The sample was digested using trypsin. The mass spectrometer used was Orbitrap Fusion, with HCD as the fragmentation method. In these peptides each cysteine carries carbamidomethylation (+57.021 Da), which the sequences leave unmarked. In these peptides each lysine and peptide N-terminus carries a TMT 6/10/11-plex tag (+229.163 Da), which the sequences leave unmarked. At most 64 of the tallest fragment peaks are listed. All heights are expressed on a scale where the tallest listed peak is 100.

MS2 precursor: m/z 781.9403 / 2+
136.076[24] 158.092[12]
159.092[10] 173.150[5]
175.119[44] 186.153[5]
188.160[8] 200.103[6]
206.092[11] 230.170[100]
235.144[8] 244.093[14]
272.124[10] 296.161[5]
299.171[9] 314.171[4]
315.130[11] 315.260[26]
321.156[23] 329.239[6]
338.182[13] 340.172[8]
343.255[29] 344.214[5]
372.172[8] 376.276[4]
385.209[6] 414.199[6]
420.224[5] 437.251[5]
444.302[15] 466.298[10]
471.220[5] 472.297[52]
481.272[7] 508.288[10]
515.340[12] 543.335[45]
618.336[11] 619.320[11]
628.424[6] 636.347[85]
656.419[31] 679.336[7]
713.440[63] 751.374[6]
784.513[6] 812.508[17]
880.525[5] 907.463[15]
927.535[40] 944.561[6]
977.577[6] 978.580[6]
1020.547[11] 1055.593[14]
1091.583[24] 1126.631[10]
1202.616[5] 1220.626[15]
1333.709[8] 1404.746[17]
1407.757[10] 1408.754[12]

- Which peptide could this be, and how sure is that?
  LEALGVDQAVYR, probability 0.99

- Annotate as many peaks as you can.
  * 230.170 = intact tag
* 636.347 = y5
* 713.440 = b5
* 472.297 = b2
* 543.335 = b3
* 175.119 = y1
* 927.535 = b7
* 656.419 = b4
* 343.255 = b1
* 315.260 = a1
* 136.076 = Y immonium
* 1091.583 = y10
* 321.156 = y2-NH3
* 812.508 = b6
* 444.302 = a2
* 1220.626 = y11
* 907.463 = y8
* 1055.593 = b8
* 244.093 = int DQ
* 338.182 = y2
* 158.092 = y1-NH3
* 515.340 = a3
* 315.130 = int DQA
* 1020.547 = y9
* 619.320 = y5-NH3
* 1126.631 = b9
* 272.124 = int GVD
* 508.288 = y4
* 299.171 = int QAV
* 628.424 = a4
* 385.209 = int LGVD
* 414.199 = int VDQA
* 200.103 = int QA
* 784.513 = a6
* 751.374 = y6
* 296.161 = int EAL-H2O
* 437.251 = y3
* 420.224 = y3-NH3
* 1202.616 = y11-H2O
* 314.171 = int EAL

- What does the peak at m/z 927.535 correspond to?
  The ion observed at m/z 927.535 is b7. It represents the first 7 residues (LEALGVD), charge 1+.

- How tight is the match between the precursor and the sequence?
  theoretical_mz=781.9406; error=-0.4 ppm.

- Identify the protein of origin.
  Coiled-coil domain-containing protein 43 (Ccdc43, Q5BK07), residues 28 to 39.

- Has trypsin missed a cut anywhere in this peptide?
  Zero missed sites.